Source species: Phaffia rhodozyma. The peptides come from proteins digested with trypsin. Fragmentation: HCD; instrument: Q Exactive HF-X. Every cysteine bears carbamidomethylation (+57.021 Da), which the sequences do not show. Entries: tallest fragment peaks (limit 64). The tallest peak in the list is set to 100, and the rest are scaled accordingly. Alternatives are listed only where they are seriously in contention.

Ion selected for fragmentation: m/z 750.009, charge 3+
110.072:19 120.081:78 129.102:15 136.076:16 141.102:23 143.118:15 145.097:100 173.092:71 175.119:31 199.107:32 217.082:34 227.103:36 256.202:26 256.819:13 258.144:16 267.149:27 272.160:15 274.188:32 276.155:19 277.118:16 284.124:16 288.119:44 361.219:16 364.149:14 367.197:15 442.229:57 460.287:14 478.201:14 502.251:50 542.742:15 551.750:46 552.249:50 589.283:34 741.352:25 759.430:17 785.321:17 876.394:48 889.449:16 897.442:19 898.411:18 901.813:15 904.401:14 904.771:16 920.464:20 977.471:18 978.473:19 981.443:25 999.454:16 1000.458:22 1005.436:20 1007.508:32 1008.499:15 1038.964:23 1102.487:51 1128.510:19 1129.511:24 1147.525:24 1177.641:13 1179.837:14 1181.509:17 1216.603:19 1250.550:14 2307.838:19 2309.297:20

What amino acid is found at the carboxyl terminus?
K, that is, lysine.

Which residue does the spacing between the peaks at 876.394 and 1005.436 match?
Gap of 129.042 observed, consistent with residue mass 129.043 for glutamate (E).

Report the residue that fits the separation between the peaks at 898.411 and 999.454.
It works out to 101.043, which fits threonine (T) (residue mass 101.048).

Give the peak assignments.
276.155 y2
502.251 y4
589.283 y5
876.394 y8
1005.436 y9
1102.487 y10
551.750 y10^2
173.092 b2
288.119 b3
785.321 b7
898.411 b8
999.454 b9
129.102 y1-18
258.144 y2-18
542.742 y10-18^2
981.443 b9-18
1128.510 b10-18
145.097 a2
199.107 int. PE-28
217.082 int. ES
227.103 int. PE
284.124 int. PEG
110.072 H immonium
120.081 F immonium
552.249 y10^2 13C
1129.511 b10-18 13C

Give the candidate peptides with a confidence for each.
1. TADVTCHLTFPEGTESPEEK, confident

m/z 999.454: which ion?
What appears at m/z 999.454 is b9, namely the first 9 residues (TADVTCHLT), charge 1+.

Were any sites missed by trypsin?
No site was missed.

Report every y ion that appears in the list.
y2, y4, y5, y8, y9 and y10.

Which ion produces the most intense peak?
The annotation at m/z 145.097 is a2, which stands for the first 2 residues (TA), charge 1+, minus CO.